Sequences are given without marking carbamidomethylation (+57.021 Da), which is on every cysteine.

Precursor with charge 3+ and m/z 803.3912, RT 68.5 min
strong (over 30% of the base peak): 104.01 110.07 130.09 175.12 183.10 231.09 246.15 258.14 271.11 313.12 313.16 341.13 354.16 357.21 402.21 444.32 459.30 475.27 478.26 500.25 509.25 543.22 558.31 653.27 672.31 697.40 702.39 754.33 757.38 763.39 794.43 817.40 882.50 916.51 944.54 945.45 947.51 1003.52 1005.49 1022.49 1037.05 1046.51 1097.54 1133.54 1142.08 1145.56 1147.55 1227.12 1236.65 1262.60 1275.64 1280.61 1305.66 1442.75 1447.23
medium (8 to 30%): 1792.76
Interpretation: ISSINSISALCESTGADVEEVAR
Confidence in the match: 90%
Close rivals: nothing close
PTMs: only the fixed ones
Precursor error: -0.8 ppm
Intensity explained: 19%
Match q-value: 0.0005
Neutral mass: 2407.152 Da
Peak assignments:
817.40: y7
1046.51: y10
1133.54: y11
697.40: b7-H2O
945.45: y9
702.39: y6
1262.60: y12
1275.64: b12

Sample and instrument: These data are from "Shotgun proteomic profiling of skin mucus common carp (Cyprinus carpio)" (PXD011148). Sample species: Cyprinus carpio. Conditions of this sample: material: skin mucus; treatment: Ichthyophthirius multifiliis exposure by cohabitation; time: 9 days post-exposure; group: exposed 9 days. The peptides result from digestion with trypsin. Which instrument? TripleTOF 5600.